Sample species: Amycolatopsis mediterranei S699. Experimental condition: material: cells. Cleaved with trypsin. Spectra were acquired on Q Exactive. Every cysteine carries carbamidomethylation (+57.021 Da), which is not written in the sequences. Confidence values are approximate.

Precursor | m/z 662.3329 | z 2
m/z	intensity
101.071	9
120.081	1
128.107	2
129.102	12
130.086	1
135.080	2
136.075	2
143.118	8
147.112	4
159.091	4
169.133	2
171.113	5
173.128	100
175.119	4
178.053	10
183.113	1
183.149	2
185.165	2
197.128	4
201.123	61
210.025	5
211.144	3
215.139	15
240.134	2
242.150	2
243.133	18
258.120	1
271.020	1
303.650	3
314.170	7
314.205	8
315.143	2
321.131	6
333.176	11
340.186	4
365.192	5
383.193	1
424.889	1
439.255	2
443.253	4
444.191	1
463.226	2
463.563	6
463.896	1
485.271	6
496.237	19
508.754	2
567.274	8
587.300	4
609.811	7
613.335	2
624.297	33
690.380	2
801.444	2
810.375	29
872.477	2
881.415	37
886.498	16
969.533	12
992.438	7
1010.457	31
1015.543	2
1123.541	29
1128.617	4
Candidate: TVIEAWGAYGEK - 99%
Mods: none; Elemental formula: C61H90N14O19; Precursor error: +0.4 ppm; Intensity explained: 74%; Bond coverage: 9 of 11; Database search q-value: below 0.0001; Organism: Amycolatopsis mediterranei; Neutral mass: 1322.651 Da; Residues whose order the peaks leave open: T1-V2, G10-E11
Identified fragments: 147.112 -> y1 | 333.176 -> y3 | 496.237 -> y4 | 567.274 -> y5 | 624.297 -> y6 | 810.375 -> y7 | 881.415 -> y8 | 1010.457 -> y9 | 1123.541 -> y10 | 201.123 -> b2 | 314.205 -> b3 | 443.253 -> b4 | 129.102 -> y1-H2O | 130.086 -> y1-NH3 | 303.650 -> y6-H2O²⁺ | 992.438 -> y9-H2O | 183.113 -> b2-H2O | 173.128 -> a2 | 215.139 -> int(IE-CO) | 243.133 -> int(IE) | 314.170 -> int(IEA) | 315.143 -> int(AWG) | 136.075 -> imm(Y) | 159.091 -> imm(W)